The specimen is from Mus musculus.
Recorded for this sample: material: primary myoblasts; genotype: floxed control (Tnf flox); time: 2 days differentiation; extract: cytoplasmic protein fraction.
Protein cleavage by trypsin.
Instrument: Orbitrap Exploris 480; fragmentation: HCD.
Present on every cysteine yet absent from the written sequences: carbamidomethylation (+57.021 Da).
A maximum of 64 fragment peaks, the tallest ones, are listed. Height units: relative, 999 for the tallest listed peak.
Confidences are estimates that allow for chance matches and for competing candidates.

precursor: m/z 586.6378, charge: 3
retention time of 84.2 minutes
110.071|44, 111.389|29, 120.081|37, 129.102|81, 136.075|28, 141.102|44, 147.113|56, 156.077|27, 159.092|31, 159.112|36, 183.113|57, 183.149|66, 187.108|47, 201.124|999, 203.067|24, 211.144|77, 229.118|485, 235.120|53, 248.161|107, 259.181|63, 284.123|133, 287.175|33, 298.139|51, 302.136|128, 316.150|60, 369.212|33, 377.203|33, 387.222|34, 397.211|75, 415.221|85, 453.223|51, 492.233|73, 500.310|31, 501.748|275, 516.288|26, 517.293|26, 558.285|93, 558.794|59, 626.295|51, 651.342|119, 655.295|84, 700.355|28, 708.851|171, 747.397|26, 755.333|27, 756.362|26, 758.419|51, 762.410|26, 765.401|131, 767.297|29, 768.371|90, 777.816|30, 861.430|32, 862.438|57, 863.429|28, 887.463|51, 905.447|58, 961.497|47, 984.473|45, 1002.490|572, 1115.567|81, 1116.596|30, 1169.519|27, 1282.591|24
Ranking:
- DLLDSVLPHLYN(+0.98)ETK (confidence 0.99)
PTMs: deamidation on N12
Precursor mass error: +1.8 ppm
Cleavages seen: 12 of 14
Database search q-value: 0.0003
Taxon: Mus musculus
Residues the ladder does not order: D1-L2, S5-V6
Fragment ions:
110.071|44 <imm. H>, 111.389|29 <?>, 120.081|37 <?>, 129.102|81 <y1-H2O>, 136.075|28 <imm. Y>, 141.102|44 <?>, 147.113|56 <y1>, 156.077|27 <?>, 159.092|31 <?>, 159.112|36 <internal SV-CO>, 183.113|57 <?>, 183.149|66 <internal LP-CO>, 187.108|47 <internal SV>, 201.124|999 <a2>, 203.067|24 <internal DS>, 211.144|77 <internal LP>, 229.118|485 <b2>, 235.120|53 <internal PH>, 248.161|107 <y2>, 259.181|63 <?>, 284.123|133 <internal DSV-H2O>, 287.175|33 <?>, 298.139|51 <internal LDS-H2O>, 302.136|128 <internal DSV>, 316.150|60 <internal LDS>, 369.212|33 <?>, 377.203|33 <y3>, 387.222|34 <?>, 397.211|75 <?>, 415.221|85 <internal LDSV>, 453.223|51 <y7²⁺>, 492.233|73 <y4>, 500.310|31 <?>, 501.748|275 <y8²⁺>, 516.288|26 <?>, 517.293|26 <?>, 558.285|93 <y9²⁺>, 558.794|59 <?>, 626.295|51 <internal PHLYN(+0.98)>, 651.342|119 <y11²⁺>, 655.295|84 <y5>, 700.355|28 <?>, 708.851|171 <y12²⁺>, 747.397|26 <?>, 755.333|27 <internal PHLYN(+0.98)E>, 756.362|26 <?>, 758.419|51 <?>, 762.410|26 <?>, 765.401|131 <y13²⁺>, 767.297|29 <?>, 768.371|90 <y6>, 777.816|30 <?>, 861.430|32 <?>, 862.438|57 <?>, 863.429|28 <?>, 887.463|51 <?>, 905.447|58 <y7>, 961.497|47 <?>, 984.473|45 <y8-H2O>, 1002.490|572 <y8>, 1115.567|81 <y9>, 1116.596|30 <?>, 1169.519|27 <?>, 1282.591|24 <?>